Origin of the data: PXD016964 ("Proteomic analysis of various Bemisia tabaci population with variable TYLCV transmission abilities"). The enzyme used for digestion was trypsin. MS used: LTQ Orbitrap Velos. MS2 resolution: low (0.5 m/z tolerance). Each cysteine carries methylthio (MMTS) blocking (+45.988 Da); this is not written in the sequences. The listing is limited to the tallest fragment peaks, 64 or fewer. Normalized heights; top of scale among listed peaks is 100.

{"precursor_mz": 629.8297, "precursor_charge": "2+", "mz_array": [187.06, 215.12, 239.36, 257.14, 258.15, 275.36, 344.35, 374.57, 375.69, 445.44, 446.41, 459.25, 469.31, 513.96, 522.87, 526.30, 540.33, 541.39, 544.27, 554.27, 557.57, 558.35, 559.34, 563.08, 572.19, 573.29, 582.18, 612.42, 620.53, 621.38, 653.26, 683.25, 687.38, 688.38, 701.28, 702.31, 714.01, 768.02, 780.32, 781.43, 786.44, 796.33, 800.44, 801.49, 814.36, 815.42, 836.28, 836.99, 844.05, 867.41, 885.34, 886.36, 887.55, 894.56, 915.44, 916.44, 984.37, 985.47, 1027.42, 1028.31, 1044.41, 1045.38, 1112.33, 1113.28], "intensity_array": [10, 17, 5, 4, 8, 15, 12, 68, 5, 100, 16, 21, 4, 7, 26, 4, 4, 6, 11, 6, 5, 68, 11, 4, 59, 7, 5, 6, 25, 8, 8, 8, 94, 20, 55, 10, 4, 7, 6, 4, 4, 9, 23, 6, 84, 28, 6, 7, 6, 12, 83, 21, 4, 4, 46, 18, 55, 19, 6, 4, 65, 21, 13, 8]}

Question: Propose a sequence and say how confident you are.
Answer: DVEDLELAVQK, 99%

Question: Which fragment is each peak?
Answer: 275.36 = y2, 445.44 = y4, 558.35 = y5, 687.38 = y6, 800.44 = y7, 915.44 = y8, 1044.41 = y9, 522.87 = y9 2+, 215.12 = b2, 459.25 = b4, 572.19 = b5, 701.28 = b6, 814.36 = b7, 885.34 = b8, 984.37 = b9, 1112.33 = b10, 257.14 = y2-H2O, 258.15 = y2-NH3, 540.33 = y5-H2O, 541.39 = y5-NH3, 1027.42 = y9-NH3, 554.27 = b5-H2O, 683.25 = b6-H2O, 796.33 = b7-H2O, 867.41 = b8-H2O, 187.06 = a2, 544.27 = a5, 786.44 = a7, 344.35 = y6 2+ or b3, 446.41 = y4 isotope, 559.34 = y5 isotope, 573.29 = b5 isotope, 688.38 = y6 isotope, 702.31 = b6 isotope, 801.49 = y7 isotope, 815.42 = b7 isotope, 886.36 = b8 isotope, 916.44 = y8 isotope, 985.47 = b9 isotope, 1028.31 = y9-NH3 isotope, 1045.38 = y9 isotope, 1113.28 = b10 isotope